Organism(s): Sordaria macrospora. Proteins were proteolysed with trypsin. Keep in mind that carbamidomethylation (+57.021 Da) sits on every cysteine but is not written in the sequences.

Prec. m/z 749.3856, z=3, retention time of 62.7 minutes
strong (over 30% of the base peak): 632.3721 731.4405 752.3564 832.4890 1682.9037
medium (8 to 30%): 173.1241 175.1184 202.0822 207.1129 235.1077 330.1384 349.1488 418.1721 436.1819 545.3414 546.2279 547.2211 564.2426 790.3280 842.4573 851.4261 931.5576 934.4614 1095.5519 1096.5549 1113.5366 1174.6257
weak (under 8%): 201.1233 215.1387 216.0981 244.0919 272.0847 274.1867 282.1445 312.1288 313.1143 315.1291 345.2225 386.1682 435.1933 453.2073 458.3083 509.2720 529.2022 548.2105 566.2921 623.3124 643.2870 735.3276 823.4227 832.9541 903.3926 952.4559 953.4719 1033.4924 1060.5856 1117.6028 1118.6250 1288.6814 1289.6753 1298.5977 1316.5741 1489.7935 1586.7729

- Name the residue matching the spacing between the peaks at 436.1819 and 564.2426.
  Spacing 128.0607 -> glutamine (Q), residue mass 128.0586.

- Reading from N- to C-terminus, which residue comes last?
  Arginine, i.e. R.

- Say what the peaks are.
  832.4890	y8
632.3721	y6
1682.9037	y17
731.4405	y7
931.5576	y9
545.3414	y5
235.1077	b2
207.1129	a2
1174.6257	y12
564.2426	b5
546.2279	b5-18
330.1384	internal NSQ
175.1184	y1
349.1488	b3
436.1819	b4
418.1721	b4-18
547.2211	b5-17
202.0822	internal NS
312.1288	internal NSQ-18
201.1233	internal SL
244.0919	internal GGE
509.2720	internal PPSLN
1289.6753	y13 13C
345.2225	y3
458.3083	y4
274.1867	y2
1288.6814	y13
282.1445	internal PPS
216.0981	internal SQ
832.9541	y17-18^2
1060.5856	y10
566.2921	internal PPSLNG
643.2870	b6-18

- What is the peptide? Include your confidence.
  #1 SFNSQPPSLNGGEVTVSSIAVR	confident, 99%

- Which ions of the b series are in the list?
  b2, b3, b4 and b5.

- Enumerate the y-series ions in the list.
  y1, y2, y3, y4, y5, y6, y7, y8, y9, y10, y12, y13 and y17.